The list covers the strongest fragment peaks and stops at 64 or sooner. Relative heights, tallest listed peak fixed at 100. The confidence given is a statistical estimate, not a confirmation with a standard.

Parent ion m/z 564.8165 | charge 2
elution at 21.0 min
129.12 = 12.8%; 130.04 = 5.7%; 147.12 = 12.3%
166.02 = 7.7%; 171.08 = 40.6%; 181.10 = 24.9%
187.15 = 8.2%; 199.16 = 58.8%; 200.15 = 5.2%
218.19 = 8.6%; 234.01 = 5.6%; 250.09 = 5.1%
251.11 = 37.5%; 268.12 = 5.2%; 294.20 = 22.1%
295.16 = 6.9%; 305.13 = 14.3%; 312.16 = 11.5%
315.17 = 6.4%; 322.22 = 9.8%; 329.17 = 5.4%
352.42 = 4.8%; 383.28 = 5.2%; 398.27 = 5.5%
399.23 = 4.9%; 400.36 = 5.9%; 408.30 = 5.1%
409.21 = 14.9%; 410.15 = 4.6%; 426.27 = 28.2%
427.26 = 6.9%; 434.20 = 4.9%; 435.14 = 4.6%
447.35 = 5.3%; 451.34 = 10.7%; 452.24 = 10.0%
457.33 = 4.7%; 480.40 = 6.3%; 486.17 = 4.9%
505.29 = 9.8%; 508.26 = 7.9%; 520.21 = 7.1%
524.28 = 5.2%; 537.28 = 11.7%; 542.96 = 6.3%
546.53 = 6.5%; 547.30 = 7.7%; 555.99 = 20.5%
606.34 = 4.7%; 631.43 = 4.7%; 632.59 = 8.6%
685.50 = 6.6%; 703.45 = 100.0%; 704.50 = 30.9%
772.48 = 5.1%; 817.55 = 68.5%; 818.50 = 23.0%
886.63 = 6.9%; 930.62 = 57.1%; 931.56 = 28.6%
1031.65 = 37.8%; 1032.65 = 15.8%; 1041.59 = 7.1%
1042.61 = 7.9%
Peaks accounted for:
y1	147.12
y2	218.19
y3	305.13
y5	505.29
y7	703.45
y7++	352.42
y8	817.55
y9	930.62
y10	1031.65
b2	199.16
b3	312.16
b4	426.27
y1-H2O	129.12
y7-H2O	685.50
b2-H2O	181.10
b3-H2O	294.20
b4-H2O	408.30
b4-NH3	409.21
a2	171.08
a4	398.27
precursor-H2O++	555.99
b4-NH3 M+1	410.15
b4 M+1	427.26
y7 M+1	704.50
y8 M+1	818.50
y9 M+1	931.56
y10 M+1	1032.65
Putative IDs:
1) PTINPTSISAK [near certain, 99%]
Calculated mass: 1127.6186 Da
Precursor mass error: -0.2 ppm
Share of listed intensity explained: 71%
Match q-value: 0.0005
Source protein: Cellulosome anchoring protein cohesin region (Ccel_0728, B8I7V0)
Position in protein: 197-207
Neutral mass: 1127.618 Da
Cleavage: one end was not made by the enzyme

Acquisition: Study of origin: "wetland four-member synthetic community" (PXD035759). Sample conditions: organism: Ruminiclostridium cellulolyticum + Desulfovibrio vulgaris + Methanospirillum hungatei + Methanosaeta concilii; strain: H10 + Hildenborough + JF-1 + GP6; material: cells (quad-culture cell pellet); medium: modified VM medium with 10 g/L cellulose. Protein cleavage by trypsin. Spectra from LTQ Orbitrap Elite, fragmentation method HCD. Low-resolution MS/MS; allow 0.5 m/z on fragment masses.